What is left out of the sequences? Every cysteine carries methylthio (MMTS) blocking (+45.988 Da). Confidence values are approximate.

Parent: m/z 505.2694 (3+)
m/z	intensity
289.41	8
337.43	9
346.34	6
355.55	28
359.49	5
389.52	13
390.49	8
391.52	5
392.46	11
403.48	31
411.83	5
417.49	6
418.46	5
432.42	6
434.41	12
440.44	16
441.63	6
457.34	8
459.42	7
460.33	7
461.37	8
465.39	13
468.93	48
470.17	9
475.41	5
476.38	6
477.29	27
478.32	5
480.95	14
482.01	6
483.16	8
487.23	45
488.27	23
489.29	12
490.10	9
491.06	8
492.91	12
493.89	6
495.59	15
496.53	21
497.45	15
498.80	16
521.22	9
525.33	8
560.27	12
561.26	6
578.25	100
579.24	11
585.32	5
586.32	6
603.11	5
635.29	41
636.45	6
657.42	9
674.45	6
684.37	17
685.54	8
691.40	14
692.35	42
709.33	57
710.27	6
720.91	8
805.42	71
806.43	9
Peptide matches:
  FGFLGLGIMGSGMVK, almost certain
Monoisotopic mass: 1512.7833 Da
Mass error: +2.0 ppm
Matched intensity: 47%
Bond coverage: 6 of 14
Marked peaks:
289.41	8	?
337.43	9	?
346.34	6	?
355.55	28	?
359.49	5	?
389.52	13	?
390.49	8	?
391.52	5	?
392.46	11	?
403.48	31	b8^2+
411.83	5	y8^2+
417.49	6	?
418.46	5	?
432.42	6	?
434.41	12	?
440.44	16	y9^2+
441.63	6	?
457.34	8	?
459.42	7	?
460.33	7	?
461.37	8	?
465.39	13	?
468.93	48	b9^2+
470.17	9	?
475.41	5	?
476.38	6	?
477.29	27	?
478.32	5	?
480.95	14	?
482.01	6	?
483.16	8	?
487.23	45	?
488.27	23	?
489.29	12	?
490.10	9	?
491.06	8	?
492.91	12	?
493.89	6	?
495.59	15	?
496.53	21	?
497.45	15	?
498.80	16	?
521.22	9	y5
525.33	8	y11^2+
560.27	12	y6-H2O or b12-H2O^2+
561.26	6	?
578.25	100	y6
579.24	11	y6 isotope
585.32	5	?
586.32	6	?
603.11	5	?
635.29	41	b6
636.45	6	b6 isotope
657.42	9	?
674.45	6	?
684.37	17	?
685.54	8	?
691.40	14	?
692.35	42	b7
709.33	57	y7
710.27	6	y7 isotope
720.91	8	?
805.42	71	b8
806.43	9	b8 isotope

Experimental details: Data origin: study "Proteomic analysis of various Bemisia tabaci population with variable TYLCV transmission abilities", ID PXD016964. The sample was taken from Bemisia tabaci. Recorded for this sample: material: whole adult insects; medium: cotton seedlings. The proteins were cleaved with trypsin. For these measurements the instrument was LTQ Orbitrap Velos. Fragment masses are of low resolution, good to about 0.5 m/z.